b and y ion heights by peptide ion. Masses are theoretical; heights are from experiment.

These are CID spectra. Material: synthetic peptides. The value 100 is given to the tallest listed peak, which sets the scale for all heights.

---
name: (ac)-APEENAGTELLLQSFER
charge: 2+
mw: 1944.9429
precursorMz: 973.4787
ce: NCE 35
mzs: [304.162,451.230,538.262,654.273,666.321,682.364,779.405,812.342,892.489,916.955,941.385,1005.573,1054.469,1134.615,1167.553,1235.663,1280.637,1292.684,1363.722,1408.695,1477.765,1495.728]
intensities: [1,5,25,5,19,1,23,3,10,100,6,6,13,4,17,2,15,6,2,3,2,3]
annotation: ["y2","y3","y4","b6","y5","y12++","y6","b8","y7","y16++","b9","y8","b10","y9","b11","y10","b12","y11","y12","b13","y13","b14"]

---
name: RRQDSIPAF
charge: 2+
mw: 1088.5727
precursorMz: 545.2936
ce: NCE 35
mzs: [166.086,237.123,278.651,313.210,322.167,334.176,378.709,427.236,441.268,447.260,462.754,467.243,534.292,556.295,643.327,756.411,924.501]
intensities: [8,8,76,20,16,100,26,16,6,8,54,6,10,32,6,18,12]
annotation: ["y1","y2","b4++","b2","b5++","y3","b6++","b7++","b3","y4","b8++","y8++","y5","b4","b5","b6","b8"]

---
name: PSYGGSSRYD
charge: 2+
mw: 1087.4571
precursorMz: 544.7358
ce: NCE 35
mzs: [185.092,297.108,314.140,342.651,348.155,371.162,396.685,405.177,452.693,453.209,462.198,478.217,496.209,540.241,627.273,636.262,684.295,741.316,792.363,904.380,955.427,991.412]
intensities: [20,6,8,12,10,4,12,10,20,12,24,59,16,2,22,53,59,100,12,88,4,45]
annotation: ["b2","y2","y5++","y6++","b3","y7++","b8++","b4","y8++","y3","b5","b9++","y9++","y4","y5","b7","y6","y7","b8","y8","b9","y9"]

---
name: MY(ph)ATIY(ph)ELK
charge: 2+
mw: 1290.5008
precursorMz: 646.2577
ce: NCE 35
mzs: [260.197,316.638,373.180,375.077,389.239,423.704,446.115,459.223,547.162,580.737,632.269,660.246,745.353,846.401,903.276,917.438,1032.318,1145.403,1160.468]
intensities: [13,6,5,99,8,2,50,3,37,11,82,8,41,74,10,100,20,11,17]
annotation: ["y2","y4++","y5++","b2","y3","y6++","b3","y7++","b4","y8++","y4","b5","y5","y6","b6","y7","b7","b8","y8"]

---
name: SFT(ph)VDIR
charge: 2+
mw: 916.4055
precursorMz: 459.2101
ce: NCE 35
mzs: [175.119,235.108,251.653,288.203,342.160,403.230,416.122,502.298,515.190,630.217,683.312,743.301]
intensities: [5,29,1,100,1,60,22,18,6,52,58,1]
annotation: ["y1","b2","y4++","y2","y5++","y3","b3","y4","b4","b5","y5","b6"]

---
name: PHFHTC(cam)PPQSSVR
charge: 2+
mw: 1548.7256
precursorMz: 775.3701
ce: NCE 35
mzs: [235.119,274.187,337.185,361.219,382.187,385.711,448.251,487.719,519.246,551.748,576.310,584.780,620.294,658.314,673.363,688.314,726.844,770.416,780.325,877.377,930.446,1031.494,1102.489,1168.553,1189.521,1276.553,1315.621,1375.621]
intensities: [39,2,1,4,16,4,5,1,13,3,20,16,16,65,11,3,53,73,8,4,81,90,6,100,5,1,71,7]
annotation: ["b2","y2","y6++","y3","b3","y7++","y4","b8++","b4","b9++","y5","y10++","b5","y11++","y6","b12++","y12++","y7","b6","b7","y8","y9","b9","y10","b10","b11","y11","b12"]

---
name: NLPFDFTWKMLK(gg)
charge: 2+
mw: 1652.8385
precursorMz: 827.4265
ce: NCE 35
mzs: [261.156,374.240,505.280,633.375,713.863,734.351,770.405,819.455,920.502,1021.478,1067.571,1149.573,1182.598,1280.613,1393.697,1426.719]
intensities: [5,4,4,5,100,2,11,6,5,2,4,2,3,3,11,8]
annotation: ["y1","y2","y3","y4","y10++","b6","y11++","y5","y6","b8","y7","b9","y8","b10","b11","y10"]